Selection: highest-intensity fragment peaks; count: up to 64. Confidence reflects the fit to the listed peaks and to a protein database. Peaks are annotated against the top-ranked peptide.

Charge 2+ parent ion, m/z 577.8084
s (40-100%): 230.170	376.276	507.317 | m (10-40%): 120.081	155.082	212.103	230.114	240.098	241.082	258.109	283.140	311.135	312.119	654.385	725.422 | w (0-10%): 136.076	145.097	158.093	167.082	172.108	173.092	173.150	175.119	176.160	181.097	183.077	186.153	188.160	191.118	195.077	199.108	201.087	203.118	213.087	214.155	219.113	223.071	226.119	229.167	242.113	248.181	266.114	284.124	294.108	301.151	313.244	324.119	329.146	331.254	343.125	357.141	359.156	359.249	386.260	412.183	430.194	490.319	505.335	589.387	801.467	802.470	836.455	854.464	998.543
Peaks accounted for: 376.276 y1; 507.317 y2; 654.385 y3; 725.422 y4; 854.464 y5; 173.092 b2; 301.151 b3; 430.194 b4; 359.249 y1-17; 836.455 y5-18; 155.082 b2-18; 283.140 b3-18; 284.124 b3-17; 412.183 b4-18; 145.097 a2; 183.077 internal EA-18; 191.118 internal AF-28; 201.087 internal EA; 212.103 internal TQ-18; 219.113 internal AF; 230.114 internal TQ; 240.098 internal QE-18; 258.109 internal QE; 311.135 internal QEA-18; 329.146 internal QEA; 359.156 internal TQE; 120.081 imm(F); 230.170 intact tag
Proposed peptides:
* ATQEAFMK(+229.16) (confidence 99%)
Molecular formula: C48[13C]4H84N11[15N]O15S
Theoretical neutral mass: 1153.6004 Da
Bond coverage: 6 of 7
Observed mass: 1153.602 Da
Order not fixed by the main ion series: A1-T2

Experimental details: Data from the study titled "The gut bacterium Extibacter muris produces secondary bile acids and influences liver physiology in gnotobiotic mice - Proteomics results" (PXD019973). Sampled organism(s): Mus musculus. Sample details: material: liver. The protein sample was treated with trypsin for digestion. For these measurements the instrument was Q Exactive HF.